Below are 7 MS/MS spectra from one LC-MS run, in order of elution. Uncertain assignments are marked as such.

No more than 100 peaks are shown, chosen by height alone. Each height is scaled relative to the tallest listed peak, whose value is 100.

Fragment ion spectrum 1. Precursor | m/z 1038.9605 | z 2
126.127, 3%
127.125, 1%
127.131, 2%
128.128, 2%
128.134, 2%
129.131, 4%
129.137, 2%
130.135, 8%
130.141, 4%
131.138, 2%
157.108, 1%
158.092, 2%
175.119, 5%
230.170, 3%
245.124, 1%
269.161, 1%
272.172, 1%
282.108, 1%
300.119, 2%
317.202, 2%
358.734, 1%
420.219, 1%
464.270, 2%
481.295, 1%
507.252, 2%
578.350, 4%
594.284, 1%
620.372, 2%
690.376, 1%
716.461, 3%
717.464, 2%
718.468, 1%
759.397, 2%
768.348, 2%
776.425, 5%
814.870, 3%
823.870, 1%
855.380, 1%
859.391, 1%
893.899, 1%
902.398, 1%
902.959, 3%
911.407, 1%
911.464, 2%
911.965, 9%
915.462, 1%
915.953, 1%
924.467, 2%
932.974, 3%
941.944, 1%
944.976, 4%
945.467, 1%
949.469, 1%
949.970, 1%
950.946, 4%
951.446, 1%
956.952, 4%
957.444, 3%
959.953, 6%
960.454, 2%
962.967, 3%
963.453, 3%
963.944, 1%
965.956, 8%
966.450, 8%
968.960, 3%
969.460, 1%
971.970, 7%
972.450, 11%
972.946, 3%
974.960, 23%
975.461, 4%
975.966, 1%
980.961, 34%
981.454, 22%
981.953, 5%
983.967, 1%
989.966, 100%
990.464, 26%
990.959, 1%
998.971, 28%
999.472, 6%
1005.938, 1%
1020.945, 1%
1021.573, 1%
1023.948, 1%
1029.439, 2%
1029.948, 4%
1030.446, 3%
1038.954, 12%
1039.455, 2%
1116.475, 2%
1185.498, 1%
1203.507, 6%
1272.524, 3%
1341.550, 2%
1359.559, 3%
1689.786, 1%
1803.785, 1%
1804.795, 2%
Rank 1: (+229.16)-SFRSS(+79.97)SSSSSSSSSSASR
Reliability: strong
Interpreted peaks: 126.127 = reporter, 127.125 = reporter, 127.131 = reporter, 128.128 = reporter, 128.134 = reporter, 129.131 = reporter, 129.137 = reporter, 130.135 = reporter, 130.141 = reporter, 131.138 = reporter, 157.108 = y1-H2O+, 158.092 = y1-NH3+, 175.119 = y1+, 230.170 = cleaved tag, 245.124 = y2-NH3+, 317.202 = b1+, 420.219 = y4+, 464.270 = b2+, 507.252 = y5+, 594.284 = y6+, 620.372 = b3+, 690.376 = b4-NH3+, 768.348 = y8+, 776.425 = b5-H3PO4+, 823.870 = b15-H3PO4++, 855.380 = y9+, 859.391 = b16-H3PO4++, 989.966 = precursor-H3PO4++, 990.464 = precursor-H3PO4++ 13C, 990.959 = precursor-H3PO4++ 13C2, 1029.439 = y11+, 1029.948 = precursor-H2O++, 1030.446 = precursor-H2O++ 13C, 1038.954 = precursor++, 1039.455 = precursor++ 13C, 1116.475 = y12+, 1185.498 = y13-H2O+, 1203.507 = y13+, 1272.524 = y14-H3PO4+, 1359.559 = y15-H3PO4+

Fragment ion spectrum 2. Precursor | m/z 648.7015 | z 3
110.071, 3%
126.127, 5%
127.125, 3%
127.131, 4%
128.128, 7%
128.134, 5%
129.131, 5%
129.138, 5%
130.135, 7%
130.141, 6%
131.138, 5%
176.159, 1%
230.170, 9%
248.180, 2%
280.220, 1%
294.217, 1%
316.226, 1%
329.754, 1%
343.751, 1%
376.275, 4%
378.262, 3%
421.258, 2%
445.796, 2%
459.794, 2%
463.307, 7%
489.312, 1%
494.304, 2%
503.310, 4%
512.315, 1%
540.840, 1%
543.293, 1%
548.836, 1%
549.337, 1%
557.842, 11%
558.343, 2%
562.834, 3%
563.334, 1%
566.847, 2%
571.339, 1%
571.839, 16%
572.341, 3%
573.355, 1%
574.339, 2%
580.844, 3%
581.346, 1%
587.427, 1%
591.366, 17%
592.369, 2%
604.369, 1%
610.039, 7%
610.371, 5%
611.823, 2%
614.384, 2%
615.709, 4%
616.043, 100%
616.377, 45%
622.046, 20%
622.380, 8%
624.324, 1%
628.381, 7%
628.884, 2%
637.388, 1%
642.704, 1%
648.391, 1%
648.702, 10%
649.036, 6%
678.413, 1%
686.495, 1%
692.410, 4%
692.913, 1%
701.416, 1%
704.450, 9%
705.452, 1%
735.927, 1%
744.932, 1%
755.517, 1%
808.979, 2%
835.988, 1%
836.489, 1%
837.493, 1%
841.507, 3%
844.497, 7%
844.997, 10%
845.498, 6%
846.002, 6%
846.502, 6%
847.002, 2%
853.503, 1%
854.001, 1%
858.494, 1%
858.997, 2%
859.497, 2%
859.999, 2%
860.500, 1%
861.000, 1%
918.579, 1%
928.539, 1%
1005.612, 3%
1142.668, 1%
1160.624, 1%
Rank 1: (+229.16)-K(+229.16)VS(+79.97)YSHIQSK(+229.16)
Reliability: very strong
Interpreted peaks: 110.071 = Imm-H, 126.127 = reporter, 127.125 = reporter, 127.131 = reporter, 128.128 = reporter, 128.134 = reporter, 129.131 = reporter, 129.138 = reporter, 130.135 = reporter, 130.141 = reporter, 131.138 = reporter, 230.170 = cleaved tag, 294.217 = b1++, 343.751 = b2++, 376.275 = y1+, 378.262 = b3-H3PO4++, 421.258 = y5++, 459.794 = b4-H3PO4++, 463.307 = y2+, 503.310 = b5-H3PO4++, 543.293 = b5-H2O++, 571.839 = b6-H3PO4++, 572.341 = b6-H3PO4++ 13C, 573.355 = y3-H2O+, 574.339 = y3-NH3+, 587.427 = b1+, 591.366 = y3+, 592.369 = y3+ 13C, 611.823 = b6-H2O++, 616.043 = precursor-H3PO4+++, 616.377 = precursor-H3PO4+++ 13C, 628.381 = b7-H3PO4++, 628.884 = b7-H3PO4++ 13C, 642.704 = precursor-H2O+++, 648.702 = precursor+++, 649.036 = precursor+++ 13C, 686.495 = b2+, 692.410 = b8-H3PO4++, 692.913 = b8-H3PO4++ 13C, 704.450 = y4+, 705.452 = y4+ 13C, 735.927 = b9-H3PO4++, 755.517 = b3-H3PO4+, 841.507 = y5+, 918.579 = b4-H3PO4+, 928.539 = y6+, 1005.612 = b5-H3PO4+, 1142.668 = b6-H3PO4+, 1160.624 = y8-H3PO4+

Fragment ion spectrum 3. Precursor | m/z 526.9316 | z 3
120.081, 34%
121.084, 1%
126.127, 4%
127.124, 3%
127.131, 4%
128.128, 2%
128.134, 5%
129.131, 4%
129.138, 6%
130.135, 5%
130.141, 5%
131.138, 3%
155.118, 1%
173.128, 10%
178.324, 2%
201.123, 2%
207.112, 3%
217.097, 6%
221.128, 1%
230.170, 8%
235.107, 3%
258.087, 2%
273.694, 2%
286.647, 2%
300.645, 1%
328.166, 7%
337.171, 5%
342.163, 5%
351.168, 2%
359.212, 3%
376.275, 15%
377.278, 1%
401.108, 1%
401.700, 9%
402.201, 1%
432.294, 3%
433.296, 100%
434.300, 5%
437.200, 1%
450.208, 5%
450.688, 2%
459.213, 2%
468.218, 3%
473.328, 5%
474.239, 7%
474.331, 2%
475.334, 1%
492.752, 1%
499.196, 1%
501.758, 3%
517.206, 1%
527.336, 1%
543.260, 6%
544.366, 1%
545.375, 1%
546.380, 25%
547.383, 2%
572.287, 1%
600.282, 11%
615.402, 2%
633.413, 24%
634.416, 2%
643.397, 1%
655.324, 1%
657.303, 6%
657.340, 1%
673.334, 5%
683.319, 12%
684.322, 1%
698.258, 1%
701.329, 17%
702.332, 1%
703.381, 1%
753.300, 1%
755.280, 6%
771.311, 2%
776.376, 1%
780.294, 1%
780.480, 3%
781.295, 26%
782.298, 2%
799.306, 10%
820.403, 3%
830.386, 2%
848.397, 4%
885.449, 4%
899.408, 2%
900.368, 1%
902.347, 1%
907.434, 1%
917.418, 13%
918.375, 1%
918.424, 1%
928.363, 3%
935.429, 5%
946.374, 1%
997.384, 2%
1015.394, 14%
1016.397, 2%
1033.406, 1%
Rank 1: (+229.16)-EDS(+79.97)GTFSLGK(+229.16)
Reliability: very strong
Interpreted peaks: 120.081 = Imm-F, 121.084 = Imm-F 13C, 126.127 = reporter, 127.124 = reporter, 127.131 = reporter, 128.128 = reporter, 128.134 = reporter, 129.131 = reporter, 129.138 = reporter, 130.135 = reporter, 130.141 = reporter, 131.138 = reporter, 173.128 = SL-CO internal, 201.123 = SL internal, 207.112 = FS-CO internal, 217.097 = FS-H2O internal, 230.170 = cleaved tag, 235.107 = FS internal, 273.694 = y3++, 359.212 = b1+, 376.275 = y1+, 377.278 = y1+ 13C, 433.296 = y2+, 434.300 = y2+ 13C, 474.239 = b2+, 543.260 = b3-H3PO4+, 546.380 = y3+, 547.383 = y3+ 13C, 600.282 = b4-H3PO4+, 615.402 = y4-H2O+, 633.413 = y4+, 634.416 = y4+ 13C, 698.258 = b4+, 701.329 = b5-H3PO4+, 702.332 = b5-H3PO4+ 13C, 771.311 = a5+, 780.480 = y5+, 781.295 = b5-H2O+, 782.298 = b5-H2O+ 13C, 799.306 = b5+, 848.397 = b6-H3PO4+, 918.375 = a6+, 928.363 = b6-H2O+, 935.429 = b7-H3PO4+, 946.374 = b6+, 1015.394 = b7-H2O+, 1016.397 = b7-H2O+ 13C, 1033.406 = b7+

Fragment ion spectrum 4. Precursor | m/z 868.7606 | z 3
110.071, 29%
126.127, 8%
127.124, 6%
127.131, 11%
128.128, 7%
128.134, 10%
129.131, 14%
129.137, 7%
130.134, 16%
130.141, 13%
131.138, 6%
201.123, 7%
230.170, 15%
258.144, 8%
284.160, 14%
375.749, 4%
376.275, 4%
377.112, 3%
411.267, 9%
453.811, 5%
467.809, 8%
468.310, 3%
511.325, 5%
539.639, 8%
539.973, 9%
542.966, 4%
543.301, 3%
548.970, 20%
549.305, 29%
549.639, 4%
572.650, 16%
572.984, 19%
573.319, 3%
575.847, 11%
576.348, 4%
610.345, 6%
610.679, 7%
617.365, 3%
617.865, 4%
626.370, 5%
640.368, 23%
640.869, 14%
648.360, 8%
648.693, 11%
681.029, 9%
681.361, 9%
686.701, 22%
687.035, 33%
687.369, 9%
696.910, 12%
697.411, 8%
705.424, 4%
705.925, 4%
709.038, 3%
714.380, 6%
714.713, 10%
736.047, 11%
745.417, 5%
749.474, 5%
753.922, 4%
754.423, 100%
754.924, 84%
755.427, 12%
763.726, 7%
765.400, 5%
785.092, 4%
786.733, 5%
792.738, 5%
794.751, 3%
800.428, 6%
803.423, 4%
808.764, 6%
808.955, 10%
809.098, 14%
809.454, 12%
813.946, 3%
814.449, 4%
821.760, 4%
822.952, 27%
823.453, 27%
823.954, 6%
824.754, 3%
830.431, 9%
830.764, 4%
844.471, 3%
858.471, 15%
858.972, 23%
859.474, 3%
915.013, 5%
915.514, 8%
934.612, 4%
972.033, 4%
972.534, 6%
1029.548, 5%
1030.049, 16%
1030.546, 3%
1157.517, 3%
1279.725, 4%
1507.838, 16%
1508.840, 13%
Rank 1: (+229.16)-YK(+229.16)AISEELDHALNDM(+15.99)TS(+79.97)I
Reliability: moderate
Could also be: (+229.16)-YK(+229.16)AISEELDHALNDM(+15.99)T(+79.97)SI - very weak
Positional isomers that this scan does not fully resolve.
Interpreted peaks under the best match: 110.071 = Imm-H, 126.127 = reporter, 127.124 = reporter, 127.131 = reporter, 128.128 = reporter, 128.134 = reporter, 129.131 = reporter, 129.137 = reporter, 130.134 = reporter, 130.141 = reporter, 131.138 = reporter, 201.123 = y2-H3PO4+, 230.170 = cleaved tag, 375.749 = b2++, 377.112 = NDM(+15.99) internal, 411.267 = b3++, 467.809 = b4++, 468.310 = b4++ 13C, 511.325 = b5++, 575.847 = b6++, 576.348 = b6++ 13C, 640.368 = b7++, 640.869 = b7++ 13C, 696.910 = b8++, 697.411 = b8++ 13C, 745.417 = b9-H2O++, 754.423 = b9++, 754.924 = b9++ 13C, 755.427 = b9++ 13C2, 813.946 = b10-H2O++, 814.449 = b10-H2O++ 13C, 822.952 = b10++, 823.453 = b10++ 13C, 823.954 = b10++ 13C2, 858.471 = b11++, 858.972 = b11++ 13C, 859.474 = b11++ 13C2, 915.013 = b12++, 915.514 = b12++ 13C, 934.612 = b4+, 972.033 = b13++, 972.534 = b13++ 13C, 1029.548 = b14++, 1279.725 = b7+, 1507.838 = b9+, 1508.840 = b9+ 13C

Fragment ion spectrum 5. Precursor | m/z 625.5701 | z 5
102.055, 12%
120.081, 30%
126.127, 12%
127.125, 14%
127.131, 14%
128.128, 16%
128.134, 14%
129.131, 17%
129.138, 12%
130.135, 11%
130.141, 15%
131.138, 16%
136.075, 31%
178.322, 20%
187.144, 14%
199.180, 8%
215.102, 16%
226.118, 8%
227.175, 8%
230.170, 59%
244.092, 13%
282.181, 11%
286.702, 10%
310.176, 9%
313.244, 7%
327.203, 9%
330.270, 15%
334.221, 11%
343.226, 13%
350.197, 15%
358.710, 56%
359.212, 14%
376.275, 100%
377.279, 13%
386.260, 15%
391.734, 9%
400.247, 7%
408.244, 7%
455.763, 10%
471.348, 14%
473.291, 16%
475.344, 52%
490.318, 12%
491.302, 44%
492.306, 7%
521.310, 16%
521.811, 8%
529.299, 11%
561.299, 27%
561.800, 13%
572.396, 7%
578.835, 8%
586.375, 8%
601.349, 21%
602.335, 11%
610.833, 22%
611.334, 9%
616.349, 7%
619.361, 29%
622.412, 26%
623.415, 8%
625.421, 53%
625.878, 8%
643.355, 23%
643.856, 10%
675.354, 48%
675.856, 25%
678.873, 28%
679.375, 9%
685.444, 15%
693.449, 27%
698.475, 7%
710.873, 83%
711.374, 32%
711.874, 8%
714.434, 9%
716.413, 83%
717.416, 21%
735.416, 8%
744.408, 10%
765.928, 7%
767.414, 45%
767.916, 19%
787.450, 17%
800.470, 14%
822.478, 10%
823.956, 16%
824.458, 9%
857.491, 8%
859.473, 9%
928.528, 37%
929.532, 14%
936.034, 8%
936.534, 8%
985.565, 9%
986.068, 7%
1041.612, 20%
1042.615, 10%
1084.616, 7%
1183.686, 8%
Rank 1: (+42.01)-ATLK(+229.16)DQLIVDLLK(+229.16)EEQAPQNK(+229.16)
Reliability: very strong
Interpreted peaks: 102.055 = Imm-E, 126.127 = reporter, 127.125 = reporter, 127.131 = reporter, 128.128 = reporter, 128.134 = reporter, 129.131 = reporter, 129.138 = reporter, 130.135 = reporter, 130.141 = reporter, 131.138 = reporter, 215.102 = b2+, 230.170 = cleaved tag, 310.176 = b3-H2O+, 334.221 = b4-H2O++, 343.226 = b4++, 376.275 = y1+, 377.279 = y1+ 13C, 391.734 = b5-H2O++, 455.763 = b6-H2O++, 473.291 = y2-NH3+, 490.318 = y2+, 521.310 = b7++, 521.811 = b7++ 13C, 572.396 = TLK(+229.16) internal, 586.375 = LK(+229.16)D internal, 601.349 = y3-NH3+, 616.349 = K(+229.16)EE internal, 685.444 = b4+, 714.434 = LK(+229.16)DQ internal, 744.408 = K(+229.16)EEQ internal, 800.470 = b5+, 928.528 = b6+, 929.532 = b6+ 13C, 936.034 = y12++, 936.534 = y12++ 13C, 985.565 = y13++, 986.068 = y13++ 13C, 1041.612 = b7+, 1042.615 = b7+ 13C

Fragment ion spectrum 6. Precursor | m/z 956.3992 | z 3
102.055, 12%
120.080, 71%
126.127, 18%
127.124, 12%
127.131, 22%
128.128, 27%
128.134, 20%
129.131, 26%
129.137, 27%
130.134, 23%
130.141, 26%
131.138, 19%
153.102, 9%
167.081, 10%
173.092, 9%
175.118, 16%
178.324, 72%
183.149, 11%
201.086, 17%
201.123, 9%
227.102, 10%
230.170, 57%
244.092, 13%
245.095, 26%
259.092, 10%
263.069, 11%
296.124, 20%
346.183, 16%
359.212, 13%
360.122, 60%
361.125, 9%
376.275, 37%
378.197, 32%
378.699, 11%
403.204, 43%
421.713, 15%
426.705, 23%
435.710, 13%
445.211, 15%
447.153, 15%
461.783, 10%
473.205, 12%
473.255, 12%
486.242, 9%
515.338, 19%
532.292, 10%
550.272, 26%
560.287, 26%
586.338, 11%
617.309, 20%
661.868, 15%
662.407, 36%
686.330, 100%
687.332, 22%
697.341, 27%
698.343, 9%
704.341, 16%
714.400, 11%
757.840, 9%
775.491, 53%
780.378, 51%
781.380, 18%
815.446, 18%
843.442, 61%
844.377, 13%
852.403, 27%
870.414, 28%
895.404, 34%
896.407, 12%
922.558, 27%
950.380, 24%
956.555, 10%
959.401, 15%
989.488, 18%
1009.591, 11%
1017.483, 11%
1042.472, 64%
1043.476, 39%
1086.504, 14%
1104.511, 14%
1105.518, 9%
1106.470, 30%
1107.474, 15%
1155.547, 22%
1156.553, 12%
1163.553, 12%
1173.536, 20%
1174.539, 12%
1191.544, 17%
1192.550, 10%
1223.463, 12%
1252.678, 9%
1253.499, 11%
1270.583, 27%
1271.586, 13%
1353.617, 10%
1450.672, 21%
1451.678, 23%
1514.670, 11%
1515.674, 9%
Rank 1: (+229.16)-EGGSGS(+79.97)PSFSSPM(+15.99)DIFDM(+15.99)FFGGGGR
Reliability: weak
Could also be: (+229.16)-EGGSGSPS(+79.97)FSSPM(+15.99)DIFDM(+15.99)FFGGGGR - weak
Positional isomers that this scan does not fully resolve.
Interpreted peaks under the best match: 102.055 = Imm-E, 120.080 = Imm-F, 126.127 = reporter, 127.124 = reporter, 127.131 = reporter, 128.128 = reporter, 128.134 = reporter, 129.131 = reporter, 129.137 = reporter, 130.134 = reporter, 130.141 = reporter, 131.138 = reporter, 175.118 = y1+, 230.170 = cleaved tag, 346.183 = y4+, 359.212 = b1+, 360.122 = PM(+15.99)D internal, 361.125 = PM(+15.99)D internal 13C, 403.204 = y5+, 447.153 = SPM(+15.99)D internal, 473.205 = PM(+15.99)DI internal, 473.255 = b3+, 532.292 = a4+, 550.272 = y6+, 560.287 = b4+, 617.309 = b5+, 686.330 = b6-H3PO4+, 687.332 = b6-H3PO4+ 13C, 697.341 = y7+, 698.343 = y7+ 13C, 780.378 = y8-CH4SO+, 781.380 = y8-CH4SO+ 13C, 844.377 = y8+, 870.414 = b8-H3PO4+, 895.404 = y9-CH4SO+, 896.407 = y9-CH4SO+ 13C, 959.401 = y9+, 1017.483 = b9-H3PO4+, 1042.472 = y10-CH4SO+, 1043.476 = y10-CH4SO+ 13C, 1104.511 = b10-H3PO4+, 1105.518 = b10-H3PO4+ 13C, 1106.470 = y10+, 1107.474 = y10+ 13C, 1191.544 = b11-H3PO4+, 1192.550 = b11-H3PO4+ 13C, 1270.583 = y12-CH4SO+, 1271.586 = y12-CH4SO+ 13C, 1514.670 = y14-CH4SO+, 1515.674 = y14-CH4SO+ 13C

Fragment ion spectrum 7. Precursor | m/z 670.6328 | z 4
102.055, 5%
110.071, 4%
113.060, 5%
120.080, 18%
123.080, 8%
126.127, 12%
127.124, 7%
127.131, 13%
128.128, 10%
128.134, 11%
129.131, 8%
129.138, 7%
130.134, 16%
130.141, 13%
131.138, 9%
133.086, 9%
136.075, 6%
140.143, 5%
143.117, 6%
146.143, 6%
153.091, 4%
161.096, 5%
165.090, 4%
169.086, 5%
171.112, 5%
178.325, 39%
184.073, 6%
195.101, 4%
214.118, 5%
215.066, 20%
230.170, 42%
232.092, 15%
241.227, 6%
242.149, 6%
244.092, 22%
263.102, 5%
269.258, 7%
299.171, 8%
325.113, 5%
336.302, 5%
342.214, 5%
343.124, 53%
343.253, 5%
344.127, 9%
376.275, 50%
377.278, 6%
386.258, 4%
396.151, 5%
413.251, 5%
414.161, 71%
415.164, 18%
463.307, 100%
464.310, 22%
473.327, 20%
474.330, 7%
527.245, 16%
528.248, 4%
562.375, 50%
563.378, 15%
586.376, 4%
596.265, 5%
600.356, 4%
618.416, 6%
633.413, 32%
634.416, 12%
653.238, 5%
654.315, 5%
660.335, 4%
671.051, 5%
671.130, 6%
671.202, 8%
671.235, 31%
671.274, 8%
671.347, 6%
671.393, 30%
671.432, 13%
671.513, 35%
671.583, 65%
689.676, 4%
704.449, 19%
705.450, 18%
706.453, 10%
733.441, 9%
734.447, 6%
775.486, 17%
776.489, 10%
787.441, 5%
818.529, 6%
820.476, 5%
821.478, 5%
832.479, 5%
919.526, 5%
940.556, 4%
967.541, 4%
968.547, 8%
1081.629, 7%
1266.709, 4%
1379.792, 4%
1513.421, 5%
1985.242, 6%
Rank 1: (+42.01)-GDQALSFLK(+229.16)DFLAGGIAAAVSK(+229.16)
Reliability: very strong
Interpreted peaks: 120.080 = Imm-F, 126.127 = reporter, 127.124 = reporter, 127.131 = reporter, 128.128 = reporter, 128.134 = reporter, 129.131 = reporter, 129.138 = reporter, 130.134 = reporter, 130.141 = reporter, 131.138 = reporter, 143.117 = GI-CO internal, 171.112 = GI internal, 214.118 = AAA internal, 215.066 = b2+, 230.170 = cleaved tag, 242.149 = LAG internal, 244.092 = DQ internal, 263.102 = DF internal, 299.171 = LAGG internal, 325.113 = b3-H2O+, 343.124 = b3+, 344.127 = b3+ 13C, 376.275 = y1+, 377.278 = y1+ 13C, 396.151 = b4-H2O+, 414.161 = b4+, 415.164 = b4+ 13C, 463.307 = y2+, 464.310 = y2+ 13C, 527.245 = b5+, 528.248 = b5+ 13C, 562.375 = y3+, 563.378 = y3+ 13C, 586.376 = LK(+229.16)D internal, 596.265 = b6-H2O+, 618.416 = FLK(+229.16) internal, 633.413 = y4+, 634.416 = y4+ 13C, 704.449 = y5+, 705.450 = SFLK(+229.16) internal, 706.453 = SFLK(+229.16) internal 13C, 733.441 = FLK(+229.16)D internal, 734.447 = FLK(+229.16)D internal 13C, 775.486 = y6+, 776.489 = y6+ 13C

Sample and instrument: The sample analysed here came from Mus musculus. The enzyme used for digestion was trypsin. Note that the instrument was Orbitrap Fusion Lumos.